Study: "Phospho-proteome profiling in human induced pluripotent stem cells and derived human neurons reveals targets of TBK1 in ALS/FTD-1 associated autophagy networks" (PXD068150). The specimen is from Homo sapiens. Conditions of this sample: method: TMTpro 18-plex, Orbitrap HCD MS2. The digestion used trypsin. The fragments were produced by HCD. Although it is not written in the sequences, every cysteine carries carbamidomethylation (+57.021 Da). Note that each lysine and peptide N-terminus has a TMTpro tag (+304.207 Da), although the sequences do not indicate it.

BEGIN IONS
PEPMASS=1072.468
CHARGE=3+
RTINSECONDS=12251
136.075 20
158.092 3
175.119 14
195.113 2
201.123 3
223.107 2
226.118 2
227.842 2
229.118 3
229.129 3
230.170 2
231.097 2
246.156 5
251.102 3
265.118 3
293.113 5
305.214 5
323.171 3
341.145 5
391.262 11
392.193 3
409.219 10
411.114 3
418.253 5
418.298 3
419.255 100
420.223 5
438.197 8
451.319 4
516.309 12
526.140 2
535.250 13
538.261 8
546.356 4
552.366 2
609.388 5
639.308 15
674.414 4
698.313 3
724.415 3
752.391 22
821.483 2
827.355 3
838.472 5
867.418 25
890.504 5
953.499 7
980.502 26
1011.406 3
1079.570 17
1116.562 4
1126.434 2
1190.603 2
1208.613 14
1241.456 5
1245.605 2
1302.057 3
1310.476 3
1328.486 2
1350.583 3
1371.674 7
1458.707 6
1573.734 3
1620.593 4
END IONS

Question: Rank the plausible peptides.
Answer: NPPPQDYES[Phospho]DDDSYEVLDLTEYAR
Chance of being right: 0.98

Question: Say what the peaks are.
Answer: Imm-Y (136.08); y1-NH3 (158.09); y1 (175.12); internal-PP (195.11); internal-EV-CO (201.12); internal-SY-CO (223.11); internal-PQ (226.12); internal-EV (229.12); y2-NH3 (229.13); internal-TE (231.10); y2 (246.16); internal-SY (251.10); internal-YE-CO (265.12); internal-YE (293.11); cleaved tag (305.21); internal-PPQ (323.17); internal-PQD (341.15); a1 (391.26); y3-NH3 (392.19); y3 (409.22); b1 (419.26); internal-PPPQ (420.22); internal-PPQD (438.20); b2 (516.31); internal-PPPQD (535.25); y4 (538.26); y5 (639.31); internal-PPPQDY (698.31); y6 (752.39); b5 (838.47); y7 (867.42); b6 (953.50); y8 (980.50); y9 (1079.57); b7 (1116.56); y10-H2O (1190.60); y10 (1208.61); b8 (1245.61); y11 (1371.67); y12 (1458.71); y13 (1573.73)

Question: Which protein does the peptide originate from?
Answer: FUN14 domain-containing protein 1 (FUNDC1, Q8IVP5), residues 5 to 28.

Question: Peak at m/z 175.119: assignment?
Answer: That's y1 at m/z 175.119, in other words the last residue (R), charge 1+.

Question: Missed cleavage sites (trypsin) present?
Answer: Missed sites: 0.

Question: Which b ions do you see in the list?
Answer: b1, b2, b5, b6, b7 and b8.